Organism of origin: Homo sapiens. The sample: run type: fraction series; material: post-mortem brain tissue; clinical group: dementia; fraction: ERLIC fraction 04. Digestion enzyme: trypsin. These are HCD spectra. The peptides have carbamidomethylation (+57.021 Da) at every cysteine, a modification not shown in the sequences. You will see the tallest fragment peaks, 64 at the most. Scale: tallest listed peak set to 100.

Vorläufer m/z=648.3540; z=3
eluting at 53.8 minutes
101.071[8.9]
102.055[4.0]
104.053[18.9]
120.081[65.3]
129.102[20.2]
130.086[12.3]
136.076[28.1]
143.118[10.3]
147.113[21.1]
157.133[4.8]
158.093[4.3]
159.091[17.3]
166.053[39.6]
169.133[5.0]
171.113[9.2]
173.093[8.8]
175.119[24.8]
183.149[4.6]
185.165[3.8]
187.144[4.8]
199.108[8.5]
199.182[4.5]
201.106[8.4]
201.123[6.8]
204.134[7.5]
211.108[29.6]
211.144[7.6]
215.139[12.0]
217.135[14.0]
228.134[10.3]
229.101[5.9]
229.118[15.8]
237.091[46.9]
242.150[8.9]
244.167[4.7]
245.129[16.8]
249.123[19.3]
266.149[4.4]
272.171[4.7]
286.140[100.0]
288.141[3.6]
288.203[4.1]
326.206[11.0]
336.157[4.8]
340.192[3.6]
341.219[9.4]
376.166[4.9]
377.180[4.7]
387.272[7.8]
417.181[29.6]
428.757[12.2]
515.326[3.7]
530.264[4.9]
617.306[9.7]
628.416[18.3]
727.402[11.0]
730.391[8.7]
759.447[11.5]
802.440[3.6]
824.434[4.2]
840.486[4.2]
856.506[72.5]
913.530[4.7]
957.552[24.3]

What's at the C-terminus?
Arginine [R].

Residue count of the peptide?
It contains 19 residues.

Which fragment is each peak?
175.119 is y1, 288.203 is y2, 387.272 is y3, 515.326 is y4, 628.416 is y5, 759.447 is y6, 856.506 is y7, 428.757 is y7++, 957.552 is y8, 229.118 is b2, 286.140 is b3, 417.181 is b4, 530.264 is b5, 158.093 is y1-NH3, 211.108 is b2-H2O, 102.055 is a1, 201.123 is a2, 143.118 is int. GI-CO, 171.113 is int. GI, 187.144 is int. IT-CO, 199.108 is int. TP, 201.106 is int. PM-CO, 215.139 is int. IT, 228.134 is int. QV, 229.101 is int. PM, 242.150 is int. LQ, 341.219 is int. LQV, 101.071 is Q immonium, 104.053 is M immonium

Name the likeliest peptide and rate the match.
[Acetyl]-SVGMIAGGTGITPMLQVIR
Est. probability: 99%
Lower-ranked matches: n/a

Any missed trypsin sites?
Missed cleavages: none.

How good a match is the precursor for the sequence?
Using the theoretical m/z of 648.3533, one obtains an error of +1.1 ppm.

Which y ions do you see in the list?
y1, y2, y3, y4, y5, y6, y7 and y8.

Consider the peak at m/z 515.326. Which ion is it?
m/z 515.326 = y4; the last 4 residues (QVIR), charge 1+.